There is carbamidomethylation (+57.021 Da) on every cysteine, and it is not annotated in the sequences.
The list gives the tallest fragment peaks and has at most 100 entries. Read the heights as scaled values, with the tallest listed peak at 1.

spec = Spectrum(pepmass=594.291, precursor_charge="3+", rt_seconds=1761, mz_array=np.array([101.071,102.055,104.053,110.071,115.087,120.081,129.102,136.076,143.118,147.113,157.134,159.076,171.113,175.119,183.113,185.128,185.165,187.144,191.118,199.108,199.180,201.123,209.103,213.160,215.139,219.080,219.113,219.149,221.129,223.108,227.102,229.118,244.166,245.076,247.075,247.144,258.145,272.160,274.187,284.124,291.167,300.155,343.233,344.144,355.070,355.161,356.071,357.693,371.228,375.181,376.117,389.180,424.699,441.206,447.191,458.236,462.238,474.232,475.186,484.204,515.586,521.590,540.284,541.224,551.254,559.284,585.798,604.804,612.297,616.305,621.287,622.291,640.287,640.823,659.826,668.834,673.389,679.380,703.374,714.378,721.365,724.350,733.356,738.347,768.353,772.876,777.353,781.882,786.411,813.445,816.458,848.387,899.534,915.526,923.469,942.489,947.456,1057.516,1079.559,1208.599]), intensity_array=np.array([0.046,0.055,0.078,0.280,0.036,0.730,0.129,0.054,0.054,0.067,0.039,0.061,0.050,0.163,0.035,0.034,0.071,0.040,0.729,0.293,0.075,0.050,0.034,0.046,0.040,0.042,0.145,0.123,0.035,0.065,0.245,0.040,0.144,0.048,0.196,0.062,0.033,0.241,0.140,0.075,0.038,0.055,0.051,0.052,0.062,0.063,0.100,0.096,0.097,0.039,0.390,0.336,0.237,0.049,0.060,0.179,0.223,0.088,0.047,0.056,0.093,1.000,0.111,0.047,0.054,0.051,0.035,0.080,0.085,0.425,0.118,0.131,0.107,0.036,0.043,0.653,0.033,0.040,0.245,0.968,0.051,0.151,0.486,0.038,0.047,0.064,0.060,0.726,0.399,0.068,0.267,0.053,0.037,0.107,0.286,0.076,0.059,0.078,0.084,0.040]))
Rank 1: AFPEGAEGVHAVGTPGER
Estimated confidence: 99%
Modified residues: none
Molecular formula: C77H117N23O26
Calculated monoisotopic mass: 1779.8540 Da
Cleavages seen: 11 of 17
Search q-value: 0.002
Measured neutral mass: 1779.851 Da
Specificity: one end was not made by the enzyme
Order not fixed by the main ion series: A1-F2, G5-A6, G8-V9, A11-V12, P15-E17
Peak assignments:
m/z 175.12: y1
m/z 458.24: y4
m/z 559.28: y5
m/z 616.31: y6
m/z 786.41: y8
m/z 923.47: y9
m/z 462.24: y9^2+
m/z 1079.56: y11
m/z 540.28: y11^2+
m/z 1208.60: y12
m/z 604.80: y12^2+
m/z 668.83: y14^2+
m/z 733.36: y15^2+
m/z 781.88: y16^2+
m/z 521.59: y16^3+
m/z 219.11: b2
m/z 441.21: y4-NH3
m/z 659.83: y14-H2O^2+
m/z 724.35: y15-H2O^2+
m/z 772.88: y16-H2O^2+
m/z 191.12: a2
m/z 143.12: int(AV-CO)
m/z 159.08: int(GT)
m/z 171.11: int(AV)
m/z 199.11: int(TP)
m/z 209.10: int(HA)
m/z 227.10: int(PE)
m/z 258.15: int(VGT)
m/z 284.12: int(PEG)
m/z 355.16: int(PEGA)
m/z 484.20: int(PEGAE)
m/z 541.22: int(PEGAEG)
m/z 102.06: imm E
m/z 110.07: imm H
m/z 120.08: imm F

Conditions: Enzyme: trypsin. How were the spectra acquired? On Orbitrap Exploris 480, using HCD.